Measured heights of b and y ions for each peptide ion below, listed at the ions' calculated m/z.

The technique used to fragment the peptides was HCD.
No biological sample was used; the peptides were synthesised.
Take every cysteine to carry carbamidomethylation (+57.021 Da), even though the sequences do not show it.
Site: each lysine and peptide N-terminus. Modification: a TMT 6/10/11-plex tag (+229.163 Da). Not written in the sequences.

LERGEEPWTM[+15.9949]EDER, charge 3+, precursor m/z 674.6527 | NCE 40
175.119	34	y1
304.162	100	y2
314.703	5	b3++
343.213	1	b4++
343.254	6	b1
407.735	16	b5++
419.188	6	y3
472.256	21	b6++
520.782	17	b7++
548.231	4	y4
613.822	10	b8++
664.346	9	b9++
695.266	1	y5
796.314	2	y6
814.462	3	b5
943.505	9	b6
1040.557	2	b7
1079.446	1	y8
1226.637	2	b8

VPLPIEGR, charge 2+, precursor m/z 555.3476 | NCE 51
175.119	67	y1
232.140	100	y2
329.239	99	b1
361.183	15	y3
426.291	21	b2
474.267	8	y4
539.375	66	b3
571.320	40	y5
684.404	6	y6
781.457	27	y7

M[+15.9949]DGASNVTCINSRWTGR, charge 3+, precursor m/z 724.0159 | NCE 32
175.119	62	y1
232.140	15	y2
333.188	21	y3
338.188	5	y5++
377.206	3	b1
381.704	7	y6++
438.725	3	y7++
492.233	7	b2
495.267	10	y8++
519.267	36	y4
549.254	7	b3
575.283	16	y9++
620.291	15	b4
625.807	9	y10++
675.341	8	y11++
707.323	12	b5
732.362	23	y12++
762.401	3	y6
775.878	10	y13++
811.397	11	y14++
821.366	25	b6
839.908	100	y15++
876.443	7	y7
897.421	29	y16++
920.435	5	b7
989.528	5	y8
998.464	3	b16++
1250.606	6	y10